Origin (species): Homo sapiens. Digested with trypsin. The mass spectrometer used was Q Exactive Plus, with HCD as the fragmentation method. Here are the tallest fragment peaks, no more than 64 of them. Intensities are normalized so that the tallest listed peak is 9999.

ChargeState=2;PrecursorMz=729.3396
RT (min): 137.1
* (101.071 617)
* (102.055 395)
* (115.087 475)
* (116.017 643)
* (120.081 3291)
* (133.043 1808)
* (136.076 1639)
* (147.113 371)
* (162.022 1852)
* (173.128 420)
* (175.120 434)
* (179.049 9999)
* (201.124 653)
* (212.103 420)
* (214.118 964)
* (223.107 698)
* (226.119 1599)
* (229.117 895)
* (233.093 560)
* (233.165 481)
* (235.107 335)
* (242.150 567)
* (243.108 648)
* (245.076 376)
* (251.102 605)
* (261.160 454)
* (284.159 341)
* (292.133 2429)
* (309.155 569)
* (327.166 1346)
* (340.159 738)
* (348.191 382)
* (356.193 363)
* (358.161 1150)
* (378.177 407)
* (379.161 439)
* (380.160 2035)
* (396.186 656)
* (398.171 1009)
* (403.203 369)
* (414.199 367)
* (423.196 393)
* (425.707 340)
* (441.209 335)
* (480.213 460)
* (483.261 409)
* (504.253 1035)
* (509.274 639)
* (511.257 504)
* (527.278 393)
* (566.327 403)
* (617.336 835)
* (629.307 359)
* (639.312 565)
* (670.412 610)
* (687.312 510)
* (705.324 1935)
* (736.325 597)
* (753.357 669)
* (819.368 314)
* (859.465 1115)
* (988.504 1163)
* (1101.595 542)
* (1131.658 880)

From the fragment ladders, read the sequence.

The precursor is at m/z 729.3396, its charge is 2+, and its neutral mass is 1456.665 Da.

y series, C-terminal residue first, counted from water plus a proton (19.018):
y1 179.049: +160.031 = C(+57.02)
y2 292.133: +113.084 = L/I
y3 379.161: +87.028 = S
y4 480.213: +101.052 = T
y6 705.324: +225.111 = possibly P + Q
y7 819.368: +114.044 = N
From the last y ion to the whole peptide (MH+): 638.30 = a gap, not read here

In the b series, reading runs from the N-terminus and begins at a proton (1.007):
b2 251.102: +250.095 = possibly S + Y
b3 398.171: +147.069 = F
b4 511.257: +113.086 = L/I
b5 639.312: +128.055 = Q
b6 753.357: +114.045 = N

That gives <250.095>FLQN<225.111>TSLC(+57.02); these steps do not settle the rest. Leu and Ile weigh the same, so both are written L.

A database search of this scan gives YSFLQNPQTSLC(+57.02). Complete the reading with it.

250.095: YS, 250.095 by calculation
225.111: PQ, 225.111 by calculation
The peptide's calculated mass is 1456.666 Da.

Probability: 99%
Identified fragments: [(101.07, "immonium Q"), (120.08, "immonium F"), (133.04, "immonium C(cam)"), (136.08, "immonium Y"), (173.13, "internal SL-CO"), (179.05, "y1"), (201.12, "internal SL"), (212.10, "internal NP"), (223.11, "a2"), (226.12, "internal PQ"), (233.09, "b2-H2O"), (233.17, "internal FL-CO"), (235.11, "internal SF"), (242.15, "internal LQ"), (243.11, "internal QN"), (251.10, "b2"), (261.16, "internal FL"), (292.13, "y2"), (309.16, "internal PQT-H2O"), (327.17, "internal PQT"), (340.16, "internal QNP"), (348.19, "internal SFL"), (356.19, "internal LQN"), (379.16, "y3"), (380.16, "b3-H2O"), (398.17, "b3"), (414.20, "internal PQTS"), (441.21, "internal NPQT"), (480.21, "y4"), (483.26, "a4"), (511.26, "b4"), (639.31, "b5"), (687.31, "y6-H2O"), (705.32, "y6"), (736.33, "b6-NH3"), (753.36, "b6"), (819.37, "y7")]